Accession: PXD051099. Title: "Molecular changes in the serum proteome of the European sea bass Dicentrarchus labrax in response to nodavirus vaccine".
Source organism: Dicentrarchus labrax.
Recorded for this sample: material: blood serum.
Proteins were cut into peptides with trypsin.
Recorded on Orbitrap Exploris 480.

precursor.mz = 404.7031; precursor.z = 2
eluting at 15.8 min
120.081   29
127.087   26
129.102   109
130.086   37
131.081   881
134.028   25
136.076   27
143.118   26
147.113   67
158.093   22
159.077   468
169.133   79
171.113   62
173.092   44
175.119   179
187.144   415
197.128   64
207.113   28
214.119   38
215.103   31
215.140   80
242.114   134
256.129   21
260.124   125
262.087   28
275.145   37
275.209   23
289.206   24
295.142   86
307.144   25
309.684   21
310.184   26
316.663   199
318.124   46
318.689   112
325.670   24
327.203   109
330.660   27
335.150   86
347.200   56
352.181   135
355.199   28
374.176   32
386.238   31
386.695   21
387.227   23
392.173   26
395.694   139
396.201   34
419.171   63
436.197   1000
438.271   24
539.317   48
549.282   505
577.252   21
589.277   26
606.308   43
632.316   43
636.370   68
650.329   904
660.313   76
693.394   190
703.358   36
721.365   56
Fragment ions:
- y1, 175.12
- y2, 335.15
- y3, 436.20
- y4, 549.28
- y4++, 275.15
- y5, 650.33
- y5++, 325.67
- y6, 721.37
- b2, 159.08
- b3, 260.12
- y1-NH3, 158.09
- y2-NH3, 318.12
- y3-NH3, 419.17
- y5-H2O, 632.32
- y5-H2O++, 316.66
- y6-H2O, 703.36
- y6-H2O++, 352.18
- b3-H2O, 242.11
- b4-H2O, 355.20
- a2, 131.08
- precursor-H2O++, 395.69
- int AT, 173.09
- int TI-CO, 187.14
- int TI-H2O, 197.13
- int TI, 215.14
- int TC[+57.0215], 262.09
- int ATIT, 387.23
Match: SATITC[+57.0215]R 99%
Monoisotopic mass: 807.3909 Da; Share of listed intensity explained: 77%; Bond coverage: 6 of 6